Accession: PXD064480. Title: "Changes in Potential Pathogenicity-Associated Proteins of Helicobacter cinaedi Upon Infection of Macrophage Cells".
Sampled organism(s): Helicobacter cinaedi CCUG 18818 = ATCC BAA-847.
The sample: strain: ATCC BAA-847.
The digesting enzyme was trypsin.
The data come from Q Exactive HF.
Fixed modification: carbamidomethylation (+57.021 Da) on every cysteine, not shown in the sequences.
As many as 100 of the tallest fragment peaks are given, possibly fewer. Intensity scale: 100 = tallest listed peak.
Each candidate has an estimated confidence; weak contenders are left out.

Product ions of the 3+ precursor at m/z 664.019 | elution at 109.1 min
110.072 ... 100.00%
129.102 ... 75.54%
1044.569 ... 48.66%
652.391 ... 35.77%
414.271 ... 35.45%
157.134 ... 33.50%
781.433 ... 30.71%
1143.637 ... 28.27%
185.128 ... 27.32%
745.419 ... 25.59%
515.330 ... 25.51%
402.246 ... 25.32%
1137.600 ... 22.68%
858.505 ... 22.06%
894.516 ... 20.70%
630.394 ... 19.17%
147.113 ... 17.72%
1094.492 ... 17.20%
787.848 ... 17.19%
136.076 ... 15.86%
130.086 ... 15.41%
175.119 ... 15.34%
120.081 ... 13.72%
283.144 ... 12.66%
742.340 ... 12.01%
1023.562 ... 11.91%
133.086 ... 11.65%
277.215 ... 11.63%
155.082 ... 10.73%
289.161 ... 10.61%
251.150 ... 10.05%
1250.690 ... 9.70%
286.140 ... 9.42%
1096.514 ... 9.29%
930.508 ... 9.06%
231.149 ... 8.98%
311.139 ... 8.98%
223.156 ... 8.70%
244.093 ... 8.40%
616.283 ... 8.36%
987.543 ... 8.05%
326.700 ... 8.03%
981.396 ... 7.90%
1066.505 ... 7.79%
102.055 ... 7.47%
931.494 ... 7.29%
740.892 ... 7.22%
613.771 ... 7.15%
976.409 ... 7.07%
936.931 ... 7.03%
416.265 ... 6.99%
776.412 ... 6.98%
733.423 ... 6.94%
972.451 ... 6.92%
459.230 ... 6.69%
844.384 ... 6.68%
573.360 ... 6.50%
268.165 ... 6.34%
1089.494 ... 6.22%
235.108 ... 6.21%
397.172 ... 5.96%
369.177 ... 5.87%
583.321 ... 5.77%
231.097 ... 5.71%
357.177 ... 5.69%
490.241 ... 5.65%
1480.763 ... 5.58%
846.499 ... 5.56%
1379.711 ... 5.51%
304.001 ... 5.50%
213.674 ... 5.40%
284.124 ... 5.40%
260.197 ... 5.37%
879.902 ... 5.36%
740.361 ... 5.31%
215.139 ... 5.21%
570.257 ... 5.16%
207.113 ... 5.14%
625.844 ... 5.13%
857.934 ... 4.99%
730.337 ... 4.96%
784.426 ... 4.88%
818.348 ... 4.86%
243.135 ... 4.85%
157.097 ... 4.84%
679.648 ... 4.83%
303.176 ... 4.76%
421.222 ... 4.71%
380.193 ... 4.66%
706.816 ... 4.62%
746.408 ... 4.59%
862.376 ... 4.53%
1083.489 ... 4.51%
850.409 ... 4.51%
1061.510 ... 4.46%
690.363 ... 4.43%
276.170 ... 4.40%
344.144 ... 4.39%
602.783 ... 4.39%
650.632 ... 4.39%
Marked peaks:
m/z 102.055: imm(E)
m/z 110.072: imm(H)
m/z 120.081: imm(F)
m/z 136.076: imm(Y)
m/z 175.119: y1+
m/z 276.170: b2+
m/z 289.161: y2+
m/z 326.700: y5++
m/z 357.177: int ELN
m/z 380.193: int LEH
m/z 402.246: y3+
m/z 421.222: b3-H2O+
m/z 515.330: y4+
m/z 625.844: y10++
m/z 652.391: y5+
m/z 690.363: y11++
m/z 740.361: b6+
m/z 740.892: y12++
m/z 776.412: y13++
m/z 781.433: y6+
m/z 857.934: y14++
m/z 894.516: y7+
m/z 1023.562: y8+
m/z 1096.514: b9+
m/z 1137.600: y9+
m/z 1250.690: y10+
m/z 1379.711: y11+
m/z 1480.763: y12+
Peptide: KFYATELNELEHIINR (confidence 99%)
Modifications: none
Molecular formula: C90H140N24O27
Matched intensity: 35%
Bonds covered: 14 of 15
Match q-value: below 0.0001
Organism: Helicobacter cinaedi
Measured neutral mass: 1989.035 Da
Order taken from the database: K1-F2
Probable co-eluting peptide: AIVGEIDTILQR (2+), giving b2+ 185.128, y2+ 303.176, y3+ 416.265, y5+ 630.394, y6+ 745.419, y7+ 858.505, y8+ 987.543, y9+ 1044.569, y10+ 1143.637